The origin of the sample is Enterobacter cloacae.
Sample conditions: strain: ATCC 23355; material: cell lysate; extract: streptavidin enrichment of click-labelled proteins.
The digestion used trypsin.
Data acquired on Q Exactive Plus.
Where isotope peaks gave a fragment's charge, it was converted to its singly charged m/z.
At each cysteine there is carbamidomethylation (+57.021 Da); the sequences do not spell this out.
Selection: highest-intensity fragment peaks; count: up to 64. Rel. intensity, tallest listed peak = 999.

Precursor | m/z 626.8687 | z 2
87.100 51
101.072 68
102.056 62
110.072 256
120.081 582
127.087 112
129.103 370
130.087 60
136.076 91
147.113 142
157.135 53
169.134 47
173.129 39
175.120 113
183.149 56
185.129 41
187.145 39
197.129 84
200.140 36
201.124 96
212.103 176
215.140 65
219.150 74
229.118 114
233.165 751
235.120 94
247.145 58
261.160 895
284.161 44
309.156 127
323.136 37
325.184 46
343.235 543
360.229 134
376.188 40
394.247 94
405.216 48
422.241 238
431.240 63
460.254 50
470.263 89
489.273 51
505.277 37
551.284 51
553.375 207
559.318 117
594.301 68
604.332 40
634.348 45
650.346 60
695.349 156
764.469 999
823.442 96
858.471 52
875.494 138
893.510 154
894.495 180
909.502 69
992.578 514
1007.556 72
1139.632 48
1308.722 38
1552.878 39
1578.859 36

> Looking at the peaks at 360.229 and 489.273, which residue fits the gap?
The interval measures 129.044 and matches glutamate (E), residue mass 129.043.

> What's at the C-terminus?
Lysine, i.e. K.

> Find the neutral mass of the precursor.
1251.723 Da [(m/z − 1.00728) × 2].

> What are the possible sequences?
LFVEPNPIPVK
How sure: very high

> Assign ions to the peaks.
147.11: y1, 343.24: y3, 553.38: y5, 764.47: y7, 893.51: y8, 992.58: y9, 261.16: b2, 360.23: b3, 489.27: b4, 1007.56: b9, 129.10: y1-H2O, 130.09: y1-NH3, 875.49: y8-H2O, 233.17: a2, 169.13: int. PV-CO, 197.13: int. PV, 201.12: int. VE-CO, 212.10: int. PN, 219.15: int. FV-CO, 229.12: int. VE, 247.15: int. FV, 309.16: int. PNP, 376.19: int. FVE, 422.24: int. PNPI, 102.06: imm(E), 120.08: imm(F)